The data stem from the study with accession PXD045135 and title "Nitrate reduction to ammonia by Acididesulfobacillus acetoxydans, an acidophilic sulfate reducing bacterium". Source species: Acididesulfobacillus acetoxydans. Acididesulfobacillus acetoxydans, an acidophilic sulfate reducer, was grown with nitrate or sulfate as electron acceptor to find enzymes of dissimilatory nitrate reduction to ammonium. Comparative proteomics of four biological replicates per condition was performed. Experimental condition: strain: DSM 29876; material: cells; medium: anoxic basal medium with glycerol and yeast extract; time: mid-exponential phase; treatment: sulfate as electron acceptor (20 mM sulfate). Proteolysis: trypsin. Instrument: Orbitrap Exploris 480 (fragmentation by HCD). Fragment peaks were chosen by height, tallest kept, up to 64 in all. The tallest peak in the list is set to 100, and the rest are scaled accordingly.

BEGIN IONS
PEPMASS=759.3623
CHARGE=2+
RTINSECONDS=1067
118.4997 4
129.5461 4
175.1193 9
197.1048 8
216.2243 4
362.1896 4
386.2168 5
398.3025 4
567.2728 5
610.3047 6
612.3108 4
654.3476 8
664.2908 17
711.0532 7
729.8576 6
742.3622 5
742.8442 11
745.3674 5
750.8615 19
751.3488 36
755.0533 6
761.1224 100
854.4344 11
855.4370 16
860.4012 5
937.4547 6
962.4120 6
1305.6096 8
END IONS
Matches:
#1 GRFGMDMIHSPNR | 90%
Mods: none
Formula: C63H100N22O18S2
Mass error: +4.8 ppm
Share of listed intensity explained: 17%
Backbone bonds with an ion: 4 of 12
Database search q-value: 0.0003
Source protein: NADH-quinone oxidoreductase subunit G 2 (DEACI_0614, A0A8S0VWC8)
Position in protein: 266-278
Observed mass: 1516.710 Da
Peaks accounted for: 175.1193 is y1+ | 386.2168 is y3+ | 610.3047 is y5+ | 854.4344 is y7+ | 664.2908 is b6+ | 197.1048 is b2-NH3+